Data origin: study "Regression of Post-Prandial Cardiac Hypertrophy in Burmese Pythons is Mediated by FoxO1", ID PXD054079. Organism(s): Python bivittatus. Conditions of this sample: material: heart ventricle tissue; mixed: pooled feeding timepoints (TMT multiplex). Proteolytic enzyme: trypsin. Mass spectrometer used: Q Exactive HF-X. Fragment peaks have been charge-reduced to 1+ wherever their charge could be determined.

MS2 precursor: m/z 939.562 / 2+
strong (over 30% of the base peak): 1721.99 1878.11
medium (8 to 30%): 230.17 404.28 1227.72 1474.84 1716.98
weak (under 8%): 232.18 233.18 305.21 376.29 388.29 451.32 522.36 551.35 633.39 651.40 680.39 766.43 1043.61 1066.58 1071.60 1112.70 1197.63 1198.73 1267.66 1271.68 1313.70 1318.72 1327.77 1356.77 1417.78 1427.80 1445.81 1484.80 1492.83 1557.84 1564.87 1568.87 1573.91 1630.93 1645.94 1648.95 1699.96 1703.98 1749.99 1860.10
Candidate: (+304.21)-VFEK(+304.21)DEAK(+304.21), 99%
Elemental formula: C67[13C]21H143N13[15N]6O24; Theoretical neutral mass: 1877.1080 Da; Bond coverage: 7 of 7; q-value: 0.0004; From protein: Titin (TTN, A0A9F5I8Y1); Position in protein: 11143-11150; Organism: Python bivittatus
Labelled peaks:
305.21  tag ion
376.29  a1
404.28  b1
451.32  y1
522.36  y2
551.35  b2
633.39  y3-H2O
651.40  y3
680.39  b3
766.43  y4
1112.70  b4
1198.73  y5
1227.72  b5
1327.77  y6
1356.77  b6
1427.80  b7
1474.84  y7
1878.11  precursor